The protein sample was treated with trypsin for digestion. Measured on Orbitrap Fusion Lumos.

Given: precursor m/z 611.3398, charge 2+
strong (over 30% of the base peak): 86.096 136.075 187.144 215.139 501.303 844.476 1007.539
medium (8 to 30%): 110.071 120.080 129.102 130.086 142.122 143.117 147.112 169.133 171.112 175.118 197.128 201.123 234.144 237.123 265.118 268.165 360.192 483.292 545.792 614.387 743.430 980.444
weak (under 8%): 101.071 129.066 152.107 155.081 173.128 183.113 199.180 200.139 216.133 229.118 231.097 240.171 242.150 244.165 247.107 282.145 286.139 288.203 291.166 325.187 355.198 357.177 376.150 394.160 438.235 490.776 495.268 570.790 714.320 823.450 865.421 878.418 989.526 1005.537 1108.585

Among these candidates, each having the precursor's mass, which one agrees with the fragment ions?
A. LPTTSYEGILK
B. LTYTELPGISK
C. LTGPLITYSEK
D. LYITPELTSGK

Choice B, LTYTELPGISK. Count of matched b and y ions: 2 for A, 9 for B, 4 for C and 3 for D.

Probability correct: 99%
Assigned peaks:
y1+ +K	147.112
y2+ +S	234.144
y5+ +PGI	501.303
y6+ +L	614.387
y7+ +E	743.430
y8+ +T	844.476
y9+ +Y	1007.539
y10+ +T	1108.585
b2+ +LT	215.139
y1-H2O+	129.102
y1-NH3+	130.086
y2-H2O+	216.133
y5-H2O+	483.292
y5-H2O++	242.150
y9-H2O+	989.526
y9-H2O++	495.268
y10-H2O++	545.792
b2-H2O+	197.128
b3-H2O+	360.192
a2+	187.144
int. GI-CO	143.117
int. PG	155.081
int. GI	171.112
int. IS-CO	173.128
int. IS-H2O	183.113
int. IS	201.123
int. TE	231.097
int. TY-CO	237.123
int. TY-H2O	247.107
int. TY	265.118
int. LPG	268.165
int. PGIS	355.198
int. YTE-H2O	376.150
int. YTE	394.160
imm L/I	86.096
imm Y	136.075